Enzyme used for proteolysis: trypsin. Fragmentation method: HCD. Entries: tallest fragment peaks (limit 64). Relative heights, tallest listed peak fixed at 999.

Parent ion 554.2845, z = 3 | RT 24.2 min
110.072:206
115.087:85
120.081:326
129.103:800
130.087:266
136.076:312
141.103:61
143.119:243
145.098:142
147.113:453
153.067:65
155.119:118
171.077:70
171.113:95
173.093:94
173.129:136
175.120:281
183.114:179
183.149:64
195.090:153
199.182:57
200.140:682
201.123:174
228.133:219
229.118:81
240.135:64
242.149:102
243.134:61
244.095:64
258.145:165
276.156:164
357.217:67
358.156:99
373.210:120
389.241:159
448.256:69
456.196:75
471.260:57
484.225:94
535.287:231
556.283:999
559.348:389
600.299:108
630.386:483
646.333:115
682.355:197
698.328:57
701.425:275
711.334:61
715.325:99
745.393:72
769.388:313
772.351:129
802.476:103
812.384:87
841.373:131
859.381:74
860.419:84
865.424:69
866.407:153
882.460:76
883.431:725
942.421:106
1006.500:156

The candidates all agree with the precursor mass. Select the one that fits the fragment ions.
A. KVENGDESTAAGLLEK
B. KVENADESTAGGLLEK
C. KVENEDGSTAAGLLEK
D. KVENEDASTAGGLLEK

Answer: C, KVENEDGSTAAGLLEK.

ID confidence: 99%
Matched peaks:
mz,ion
129.103,y1-H2O
130.087,y1-NH3
147.113,y1
242.149,internal-AGL
258.145,y2-H2O
276.156,y2
357.217,b3
389.241,y3
471.260,b4
559.348,y5
600.299,b5
630.386,y6
701.425,y7
715.325,b6
772.351,b7
802.476,y8
841.373,b8-H2O
859.381,b8
942.421,b9-H2O